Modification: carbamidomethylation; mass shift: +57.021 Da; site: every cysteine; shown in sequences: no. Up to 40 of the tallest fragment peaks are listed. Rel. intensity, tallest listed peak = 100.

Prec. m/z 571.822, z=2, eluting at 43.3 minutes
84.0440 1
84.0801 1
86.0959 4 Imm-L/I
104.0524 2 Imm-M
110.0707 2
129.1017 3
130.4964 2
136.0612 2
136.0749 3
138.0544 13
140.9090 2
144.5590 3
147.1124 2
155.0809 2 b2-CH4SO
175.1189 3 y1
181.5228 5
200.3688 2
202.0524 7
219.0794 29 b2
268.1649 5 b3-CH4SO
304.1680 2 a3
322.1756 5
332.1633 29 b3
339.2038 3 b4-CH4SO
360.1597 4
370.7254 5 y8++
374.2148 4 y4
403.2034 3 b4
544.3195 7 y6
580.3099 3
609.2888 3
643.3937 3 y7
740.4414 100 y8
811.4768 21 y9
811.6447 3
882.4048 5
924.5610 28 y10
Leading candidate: AM[Oxidation]LAPVAVAAGR
Confidence: 99%
Next best: none
Molecular formula: C49H87N15O14S
Intensity explained: 78%
Bond coverage: 7 of 11
From protein: NADPH-glutathione reductase (TGME49_219130, S8G8P1)
Stretches of unproven order: A1-M2, A7-V8, A9-G11

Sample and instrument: The sample was prepared from Toxoplasma gondii ME49. The sample: strain: ME49; extract: in-gel tryptic digest. The peptides come from proteins digested with trypsin. MS used: Orbitrap Eclipse.